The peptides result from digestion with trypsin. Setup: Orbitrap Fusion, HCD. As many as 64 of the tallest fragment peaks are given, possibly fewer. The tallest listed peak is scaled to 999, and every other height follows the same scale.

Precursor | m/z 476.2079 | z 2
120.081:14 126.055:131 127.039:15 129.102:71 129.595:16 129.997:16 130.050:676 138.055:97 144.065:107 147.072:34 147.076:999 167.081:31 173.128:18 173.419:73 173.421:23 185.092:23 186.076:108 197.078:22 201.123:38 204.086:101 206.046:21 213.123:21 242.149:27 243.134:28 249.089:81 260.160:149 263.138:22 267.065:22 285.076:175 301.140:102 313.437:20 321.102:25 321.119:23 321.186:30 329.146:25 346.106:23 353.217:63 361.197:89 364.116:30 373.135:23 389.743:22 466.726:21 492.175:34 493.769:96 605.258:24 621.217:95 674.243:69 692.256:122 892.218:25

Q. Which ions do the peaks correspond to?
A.
147.076  y(1)
260.160  y(2)
249.089  b(2)
364.116  b(3)
492.175  b(4)
621.217  b(5)
692.256  b(6)
130.050  y(1)-NH3
242.149  y(2)-H2O
243.134  y(2)-NH3
185.092  b(2)-CH4SO
346.106  b(3)-H2O
674.243  b(6)-H2O
329.146  int(QEA)
373.135  int(DQE)

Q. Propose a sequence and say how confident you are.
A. M(ox)TDQEAIQ
How sure: confident